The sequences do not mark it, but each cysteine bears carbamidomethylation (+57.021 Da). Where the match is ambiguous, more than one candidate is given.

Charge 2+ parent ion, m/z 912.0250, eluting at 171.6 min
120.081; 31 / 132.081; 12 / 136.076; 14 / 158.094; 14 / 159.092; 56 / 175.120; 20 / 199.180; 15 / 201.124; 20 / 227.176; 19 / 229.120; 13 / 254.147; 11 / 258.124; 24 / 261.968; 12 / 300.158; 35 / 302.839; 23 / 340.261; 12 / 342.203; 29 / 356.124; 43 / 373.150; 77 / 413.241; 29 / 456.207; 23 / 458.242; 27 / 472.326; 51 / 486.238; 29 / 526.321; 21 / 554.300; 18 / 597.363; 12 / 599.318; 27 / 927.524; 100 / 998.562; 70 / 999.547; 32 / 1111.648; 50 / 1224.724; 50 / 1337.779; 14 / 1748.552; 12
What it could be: {"WADLILLAPATADLIAR": "99%"}
Mods: none | Calculated monoisotopic mass: 1822.0353 Da | Error: +0.1 ppm | Intensity explained: 76% | Backbone bonds with an ion: 9 of 16 | Protein: Coenzyme A biosynthesis bifunctional protein CoaBC (coaBC, B4F0W7) | Protein positions: 82-98 | Organism: Proteus mirabilis | Observed mass: 1822.035 Da | Stretches of unproven order: W1-A2, P9-D13, L14-A16
Labelled peaks:
- y1, 175.120
- y4, 472.326
- y9, 927.524
- y10, 998.562
- y11, 1111.648
- y12, 1224.724
- b2, 258.124
- b3, 373.150
- b4, 486.238
- b5, 599.318
- y1-NH3, 158.094
- a4, 458.242
- int. LI-CO, 199.180
- int. DL-CO, 201.124
- int. LI, 227.176
- int. DL, 229.120
- int. ADL, 300.158
- int. LIL, 340.261
- int. DLI, 342.203
- int. ADLI, 413.241
- int. PATAD, 456.207
- Imm-W, 159.092

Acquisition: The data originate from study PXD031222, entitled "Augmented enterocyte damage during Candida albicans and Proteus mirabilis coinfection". Organisms in this study: Candida albicans and Proteus mirabilis HI4320. Recorded for this sample: strain: HI4320; medium: KBM cell culture medium; treatment: none (unconditioned medium); time: 5 h. Peptides were generated by digestion with trypsin. The experiment used Q Exactive HF as its mass spectrometer.